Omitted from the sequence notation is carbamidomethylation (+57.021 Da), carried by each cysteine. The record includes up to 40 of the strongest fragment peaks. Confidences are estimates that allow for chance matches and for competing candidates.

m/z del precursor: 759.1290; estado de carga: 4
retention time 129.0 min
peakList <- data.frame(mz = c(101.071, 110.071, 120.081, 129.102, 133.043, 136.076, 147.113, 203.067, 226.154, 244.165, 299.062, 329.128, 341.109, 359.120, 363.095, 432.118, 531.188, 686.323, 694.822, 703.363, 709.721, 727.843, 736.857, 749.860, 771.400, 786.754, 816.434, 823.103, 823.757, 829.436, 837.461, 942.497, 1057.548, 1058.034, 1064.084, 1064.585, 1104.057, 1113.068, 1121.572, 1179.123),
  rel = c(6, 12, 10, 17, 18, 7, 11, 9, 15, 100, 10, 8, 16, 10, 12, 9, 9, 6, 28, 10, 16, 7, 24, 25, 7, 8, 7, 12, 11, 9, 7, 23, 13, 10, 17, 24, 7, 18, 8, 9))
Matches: {"SDCSVQTEPDQLPRVSPAIHITAATDPK": 0.90}
PTMs: only the fixed ones | Molecular formula: C128H209N37O46S | Calculated mass: 3032.4873 Da | Error: -0.1 ppm | Share of listed intensity explained: 54% | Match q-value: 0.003 | Organism: Homo sapiens
Peak assignments: y1 147.11 | y2 244.17 | y7 703.36 | y8 816.43 | y16²⁺ 837.46 | y20²⁺ 1064.08 | y20³⁺ 709.72 | y22²⁺ 1179.12 | b2 203.07 | b3 363.10 | y1-H2O 129.10 | y2-H2O 226.15 | y7-NH3 686.32 | b4-H2O 432.12 | b5-H2O 531.19 | Q immonium 101.07 | H immonium 110.07 | C(cam) immonium 133.04 | y20²⁺+i 1064.59

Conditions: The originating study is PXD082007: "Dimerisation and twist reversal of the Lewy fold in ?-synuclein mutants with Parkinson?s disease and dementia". Sample species: Homo sapiens. Recorded for this sample: material: brain; extract: sarkosyl-insoluble fraction; method: label-free LC-MS/MS, Q Exactive Plus. Proteins were cut into peptides with trypsin. Peptides were fragmented with HCD.